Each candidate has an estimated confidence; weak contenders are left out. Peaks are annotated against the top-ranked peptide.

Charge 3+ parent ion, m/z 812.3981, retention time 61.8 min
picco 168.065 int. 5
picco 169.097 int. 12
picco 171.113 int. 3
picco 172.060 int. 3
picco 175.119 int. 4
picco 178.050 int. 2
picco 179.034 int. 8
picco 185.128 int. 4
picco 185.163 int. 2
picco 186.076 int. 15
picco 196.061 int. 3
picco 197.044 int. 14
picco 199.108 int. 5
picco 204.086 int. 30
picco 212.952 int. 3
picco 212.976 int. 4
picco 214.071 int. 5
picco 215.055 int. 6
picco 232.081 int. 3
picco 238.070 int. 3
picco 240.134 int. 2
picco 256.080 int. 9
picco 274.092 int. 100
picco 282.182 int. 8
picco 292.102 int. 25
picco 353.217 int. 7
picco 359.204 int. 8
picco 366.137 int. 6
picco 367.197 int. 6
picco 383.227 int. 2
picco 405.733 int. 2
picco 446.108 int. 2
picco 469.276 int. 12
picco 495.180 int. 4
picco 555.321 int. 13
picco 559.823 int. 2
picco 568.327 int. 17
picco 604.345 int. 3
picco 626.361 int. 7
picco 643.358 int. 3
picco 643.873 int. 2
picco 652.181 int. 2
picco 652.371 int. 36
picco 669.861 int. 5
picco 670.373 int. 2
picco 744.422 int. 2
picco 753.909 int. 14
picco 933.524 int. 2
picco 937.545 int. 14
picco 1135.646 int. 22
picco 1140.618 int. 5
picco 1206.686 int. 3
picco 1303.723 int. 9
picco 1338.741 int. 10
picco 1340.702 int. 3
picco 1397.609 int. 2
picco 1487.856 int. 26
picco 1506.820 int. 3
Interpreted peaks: 175.119 [y1] | 359.204 [y3] | 555.321 [y5] | 626.361 [y6] | 937.545 [y9] | 469.276 [y9++] | 1135.646 [y11] | 568.327 [y11++] | 1206.686 [y12] | 652.371 [y13++] | 185.128 [b2] | 282.182 [b3] | 353.217 [b4] | 168.065 [HexNAc-2H2O] | 186.076 [HexNAc-H2O] | 204.086 [HexNAc] | 274.092 [NeuAc-H2O] | 292.102 [NeuAc] | 366.137 [HexHexNAc] | 1487.856 [Y0] | 169.097 [int PA] | 171.113 [int PT-CO] | 199.108 [int PT] | 367.197 [int PAPT] | 383.227 [int PTLA]
Top hit: ALPAPTPTLAPVPSR, carrying O-linked sugar of composition HexNAc1Hex1NeuAc2 (+947.323 Da) at an undetermined site
How sure: fairly high, 90%
Observed mass: 2434.172 Da

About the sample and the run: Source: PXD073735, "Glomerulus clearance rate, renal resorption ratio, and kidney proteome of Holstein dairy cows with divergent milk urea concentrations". Species of origin: Bos taurus. Experimental condition: strain: German Holstein; material: kidney cortex and medulla; medium: total mixed ration, 15% crude protein. Proteolysis was carried out with trypsin. Instrument used: Q Exactive HF.